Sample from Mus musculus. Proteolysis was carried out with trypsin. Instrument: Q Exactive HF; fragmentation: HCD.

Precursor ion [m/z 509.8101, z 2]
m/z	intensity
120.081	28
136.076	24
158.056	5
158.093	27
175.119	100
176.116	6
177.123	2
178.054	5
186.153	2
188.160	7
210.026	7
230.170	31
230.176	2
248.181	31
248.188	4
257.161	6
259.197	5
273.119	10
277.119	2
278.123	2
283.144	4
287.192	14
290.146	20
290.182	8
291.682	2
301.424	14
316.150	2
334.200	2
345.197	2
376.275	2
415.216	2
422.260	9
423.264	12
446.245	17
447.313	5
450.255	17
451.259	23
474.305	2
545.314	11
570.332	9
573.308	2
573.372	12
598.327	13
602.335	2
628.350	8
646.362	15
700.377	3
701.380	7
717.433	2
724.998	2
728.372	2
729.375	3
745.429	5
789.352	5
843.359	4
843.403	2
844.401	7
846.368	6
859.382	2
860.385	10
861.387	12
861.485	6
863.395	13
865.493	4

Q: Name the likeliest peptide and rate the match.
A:
- [TMT6plex]-TDVTVVR | very likely, 95%

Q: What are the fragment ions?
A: 158.09 (y1-NH3) | 175.12 (y1) | 230.17 (intact tag) | 257.16 (y2-NH3) | 287.19 (y5++) | 316.15 (int(DVT)) | 446.25 (b2) | 474.31 (y4) | 545.31 (b3) | 573.37 (y5) | 628.35 (b4-H2O) | 646.36 (b4) | 717.43 (a5) | 745.43 (b5)

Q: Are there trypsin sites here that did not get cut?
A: Missed sites: 0.

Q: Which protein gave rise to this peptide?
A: Mitogen-activated protein kinase kinase kinase 5 (Map3k5, O35099), residues 559 to 565.

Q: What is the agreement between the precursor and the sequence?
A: Calculation gives m/z 509.8084, hence an error of +3.4 ppm.